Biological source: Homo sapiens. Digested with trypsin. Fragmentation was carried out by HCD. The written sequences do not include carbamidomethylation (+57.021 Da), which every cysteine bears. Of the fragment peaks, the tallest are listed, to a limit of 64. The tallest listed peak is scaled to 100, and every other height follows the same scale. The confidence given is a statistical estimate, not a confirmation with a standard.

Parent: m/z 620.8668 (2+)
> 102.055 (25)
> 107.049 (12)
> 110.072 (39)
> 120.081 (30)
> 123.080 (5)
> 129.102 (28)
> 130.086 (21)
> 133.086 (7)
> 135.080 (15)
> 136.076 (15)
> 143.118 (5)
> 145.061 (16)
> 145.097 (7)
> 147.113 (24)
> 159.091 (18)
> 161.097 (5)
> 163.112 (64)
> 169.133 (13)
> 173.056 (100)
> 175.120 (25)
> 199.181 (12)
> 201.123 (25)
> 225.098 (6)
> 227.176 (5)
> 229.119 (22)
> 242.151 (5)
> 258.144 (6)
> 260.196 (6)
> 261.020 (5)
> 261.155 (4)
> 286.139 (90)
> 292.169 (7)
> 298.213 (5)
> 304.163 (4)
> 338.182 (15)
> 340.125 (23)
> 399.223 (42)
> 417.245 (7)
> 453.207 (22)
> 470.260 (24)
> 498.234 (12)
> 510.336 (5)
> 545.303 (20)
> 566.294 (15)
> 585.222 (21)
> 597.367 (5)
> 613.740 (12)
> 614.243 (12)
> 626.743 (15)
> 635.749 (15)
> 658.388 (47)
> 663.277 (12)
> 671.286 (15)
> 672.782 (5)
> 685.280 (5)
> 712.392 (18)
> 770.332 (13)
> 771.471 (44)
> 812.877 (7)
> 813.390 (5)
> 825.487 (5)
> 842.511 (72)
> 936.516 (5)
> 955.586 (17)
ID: (carb)-ELLALIQLER [very high]
Mods: carbamylation on the N-terminus
Chemical formula: C55H97N15O17
Calculated monoisotopic mass: 1239.7187 Da
Explained intensity: 47%
Bonds covered: 9 of 9
Measured neutral mass: 1239.719 Da
Residues the ladder does not order: none
Identified fragments: 102.055 (imm. E), 145.061 (a1), 173.056 (b1), 175.120 (y1), 199.181 (int. LL-CO), 227.176 (int. LL), 242.151 (int. IQ), 258.144 (a2), 286.139 (b2), 298.213 (int. LLA), 304.163 (y2), 399.223 (b3), 417.245 (y3), 470.260 (b4), 545.303 (y4), 658.388 (y5), 771.471 (y6), 825.487 (y7-NH3), 842.511 (y7), 955.586 (y8)